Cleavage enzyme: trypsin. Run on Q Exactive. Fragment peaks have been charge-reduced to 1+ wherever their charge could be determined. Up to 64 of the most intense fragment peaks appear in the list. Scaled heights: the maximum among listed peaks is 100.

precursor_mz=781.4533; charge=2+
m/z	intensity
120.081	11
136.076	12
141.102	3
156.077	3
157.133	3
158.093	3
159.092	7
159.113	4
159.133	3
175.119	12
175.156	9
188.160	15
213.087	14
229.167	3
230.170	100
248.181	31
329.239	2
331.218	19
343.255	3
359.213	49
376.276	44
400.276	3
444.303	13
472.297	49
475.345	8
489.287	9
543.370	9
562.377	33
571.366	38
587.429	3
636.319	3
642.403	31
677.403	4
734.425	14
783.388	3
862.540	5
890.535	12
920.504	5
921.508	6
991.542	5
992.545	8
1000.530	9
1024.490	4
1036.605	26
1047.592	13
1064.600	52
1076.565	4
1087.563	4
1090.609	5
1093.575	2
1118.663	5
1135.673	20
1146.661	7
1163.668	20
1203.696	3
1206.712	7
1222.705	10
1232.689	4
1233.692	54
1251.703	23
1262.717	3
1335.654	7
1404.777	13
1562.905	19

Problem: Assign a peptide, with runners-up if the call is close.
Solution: [TMT6plex]-ELVAWGDSVK[TMT6plex]
P(correct): 0.99

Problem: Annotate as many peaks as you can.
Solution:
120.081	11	none
136.076	12	none
141.102	3	none
156.077	3	none
157.133	3	none
158.093	3	none
159.092	7	Imm-W
159.113	4	none
159.133	3	none
175.119	12	none
175.156	9	none
188.160	15	none
213.087	14	none
229.167	3	none
230.170	100	tag ion
248.181	31	none
329.239	2	none
331.218	19	a1+
343.255	3	none
359.213	49	b1+
376.276	44	y1+
400.276	3	none
444.303	13	a2+
472.297	49	b2+
475.345	8	y2+
489.287	9	none
543.370	9	a3+
562.377	33	y3+
571.366	38	b3+
587.429	3	none
636.319	3	none
642.403	31	b4+
677.403	4	y4+
734.425	14	y5+
783.388	3	none
862.540	5	none
890.535	12	none
920.504	5	y6+
921.508	6	none
991.542	5	y7+
992.545	8	none
1000.530	9	b7+
1024.490	4	none
1036.605	26	none
1047.592	13	none
1064.600	52	none
1076.565	4	none
1087.563	4	b8+
1090.609	5	y8+
1093.575	2	none
1118.663	5	none
1135.673	20	none
1146.661	7	none
1163.668	20	none
1203.696	3	y9+
1206.712	7	none
1222.705	10	none
1232.689	4	none
1233.692	54	none
1251.703	23	none
1262.717	3	none
1335.654	7	none
1404.777	13	none
1562.905	19	none

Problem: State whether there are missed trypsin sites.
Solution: None.